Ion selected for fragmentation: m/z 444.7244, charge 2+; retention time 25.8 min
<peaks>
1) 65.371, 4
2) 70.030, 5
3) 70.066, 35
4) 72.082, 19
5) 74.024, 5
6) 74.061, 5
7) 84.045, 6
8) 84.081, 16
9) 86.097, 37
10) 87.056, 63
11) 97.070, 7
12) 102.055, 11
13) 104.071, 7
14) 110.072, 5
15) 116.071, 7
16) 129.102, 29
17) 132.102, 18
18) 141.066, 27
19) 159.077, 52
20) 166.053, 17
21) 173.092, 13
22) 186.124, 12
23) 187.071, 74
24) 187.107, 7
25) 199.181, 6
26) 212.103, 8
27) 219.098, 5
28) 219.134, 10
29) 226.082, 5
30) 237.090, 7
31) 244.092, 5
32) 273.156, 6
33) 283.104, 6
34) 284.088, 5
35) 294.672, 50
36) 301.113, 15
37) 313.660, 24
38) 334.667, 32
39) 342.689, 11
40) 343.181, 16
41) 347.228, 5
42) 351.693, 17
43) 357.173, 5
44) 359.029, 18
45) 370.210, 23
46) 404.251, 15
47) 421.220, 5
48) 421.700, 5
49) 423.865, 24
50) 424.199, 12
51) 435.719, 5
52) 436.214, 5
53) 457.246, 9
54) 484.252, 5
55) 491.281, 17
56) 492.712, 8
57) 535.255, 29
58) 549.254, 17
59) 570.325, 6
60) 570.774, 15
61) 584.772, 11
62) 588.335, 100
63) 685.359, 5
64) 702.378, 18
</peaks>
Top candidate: GENPSGKSL - high
Monoisotopic mass: 887.4349 Da
Mass error: -0.7 ppm
Source protein: Tubulin monoglutamylase TTLL4 (TTLL4, Q14679)
Neutral mass: 887.434 Da
Peak assignments:
mz,ion
132.102,y1 +L
219.134,y2 +S
347.228,y3 +K
404.251,y4 +G
491.281,y5 +S
588.335,y6 +P
294.672,y6(2+)
702.378,y7 +N
351.693,y7(2+)
187.071,b2 +GE
301.113,b3 +N
570.325,y6-18
685.359,y7-17
342.689,y7-18(2+)
343.181,y7-17(2+)
283.104,b3-18
284.088,b3-17
159.077,a2
435.719,p-18(2+)
436.214,p-17(2+)
186.124,GK internal
212.103,NP internal
226.082,EN-18 internal
244.092,EN internal
273.156,SGK internal
370.210,PSGK internal
70.066,Imm-P
84.045,Imm-E-18
84.081,Imm-K-17
86.097,Imm-L/I
87.056,Imm-N
102.055,Imm-E

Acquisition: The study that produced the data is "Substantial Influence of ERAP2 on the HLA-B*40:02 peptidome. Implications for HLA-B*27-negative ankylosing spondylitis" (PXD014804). Sample: Homo sapiens. HLA class I peptides immunopurified from 1x10^9 cells with W6/32 antibody, eluted with 1% TFA, 5 kDa filtered; Reprosil C18-Aqua capillary column, 180 min 7-40% acetonitrile gradient, Q Exactive Plus data-dependent MS/MS. Conditions of this sample: strain: HMy2.C1R transfected with HLA-B*40:02; material: B lymphoblastoid cells; extract: HLA class I-bound peptides (W6/32 immunoaffinity, acid elution). There was no protease digestion in this experiment. Ion dissociation was performed by HCD.